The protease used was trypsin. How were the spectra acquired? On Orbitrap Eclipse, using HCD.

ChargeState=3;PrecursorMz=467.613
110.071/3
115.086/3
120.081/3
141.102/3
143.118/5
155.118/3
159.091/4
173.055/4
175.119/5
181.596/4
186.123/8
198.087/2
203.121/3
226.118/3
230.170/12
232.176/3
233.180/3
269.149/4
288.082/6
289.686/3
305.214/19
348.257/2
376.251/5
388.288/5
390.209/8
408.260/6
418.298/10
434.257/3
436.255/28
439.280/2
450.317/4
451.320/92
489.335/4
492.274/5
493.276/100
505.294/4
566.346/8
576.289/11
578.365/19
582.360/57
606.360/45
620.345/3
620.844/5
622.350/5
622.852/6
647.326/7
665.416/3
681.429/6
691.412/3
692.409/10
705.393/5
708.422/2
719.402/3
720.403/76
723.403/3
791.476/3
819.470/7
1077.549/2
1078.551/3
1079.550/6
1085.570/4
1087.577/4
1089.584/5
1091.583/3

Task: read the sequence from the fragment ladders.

The precursor m/z of 467.613 at charge 3+ translates to a neutral mass of 1399.817 Da.

For the y series, read from the C-terminus and start from water plus a proton (19.018):
y1 451.320: +432.302 = K(+304.21)
y2 582.360: +131.040 = M
y3 681.429: +99.069 = V
Between the last y ion and the whole peptide (MH+): 719.40 = a gap of unknown composition

b series, read from the N-terminus, beginning at a proton (1.007):
b1 436.255: +435.248 = M with the terminal +304.21
b2 493.276: +57.021 = G
b3 606.360: +113.084 = L/I
b4 720.403: +114.043 = N
b5 819.470: +99.067 = V
Beyond the last b ion, up to the whole peptide (MH+, less water): 563.34 = possibly K(+304.21) + M (order not shown)

Matched to [TMTpro]-MGINVMK[TMTpro], 1399.818 Da calc. The mass differences alone cannot distinguish L from I.

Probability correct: 98%
Explained peaks: y1 (451.320), y2 (582.360), y3 (681.429), b1 (436.255), b2 (493.276), b3 (606.360), b4 (720.403), b5 (819.470), a1 (408.260), a3 (578.365), a4 (692.409), a5 (791.476), whole tag (305.214)